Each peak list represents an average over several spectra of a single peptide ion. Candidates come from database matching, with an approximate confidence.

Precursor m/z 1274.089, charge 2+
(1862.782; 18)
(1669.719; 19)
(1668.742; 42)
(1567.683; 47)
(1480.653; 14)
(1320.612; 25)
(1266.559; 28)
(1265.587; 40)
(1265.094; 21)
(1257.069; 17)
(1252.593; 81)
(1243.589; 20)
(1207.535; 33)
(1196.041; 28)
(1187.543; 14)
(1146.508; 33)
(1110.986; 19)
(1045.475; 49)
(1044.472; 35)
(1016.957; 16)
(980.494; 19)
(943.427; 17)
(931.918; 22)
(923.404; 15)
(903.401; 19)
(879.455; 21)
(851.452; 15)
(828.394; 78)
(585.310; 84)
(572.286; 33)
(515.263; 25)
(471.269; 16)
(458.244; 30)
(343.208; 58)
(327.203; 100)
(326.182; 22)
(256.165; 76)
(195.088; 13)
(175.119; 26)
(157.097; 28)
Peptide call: [Carbamyl]-LVAMGGIGHTSC[Carbamidomethyl]LYTDQDNQPAR (0.99)
Modified residues: carbamylation on the N-terminus and carbamidomethylation on C12
Chemical formula: C105H167N33O37S2
Explained intensity: 89%
Organism: Escherichia coli
Stretches of unproven order: Q17-D18, P21-A22
Identified fragments: 327.203 -> b3, 585.310 -> y5, 828.394 -> y7, 256.165 -> b2, 343.208 -> y3, 1045.475 -> y19++, 1567.683 -> y13, 1668.742 -> y14, 1265.587 -> parent-NH3++, 1044.472 -> y9, 1146.508 -> y21++, 1207.535 -> y10, 572.286 -> b6, 458.244 -> b4, 157.097 -> b1, 1196.041 -> y22++, 175.119 -> y1, 515.263 -> b5, 1320.612 -> y11, 326.182 -> y3-NH3, 931.918 -> y16++, 1265.094 -> parent-H2O++, 879.455 -> b9, 1110.986 -> y20++, 903.401 -> y15++, 1669.719 -> y14 isotope, 980.494 -> b10, 1862.782 -> y16, 943.427 -> y8, 471.269 -> y4, 1016.957 -> y18++, 851.452 -> a9, 923.404 -> y16-NH3++, 1480.653 -> y12, 1187.543 -> y22-NH3++, 195.088 -> int. GH

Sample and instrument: The sample analysed here came from Escherichia coli. Ions fragmented via HCD.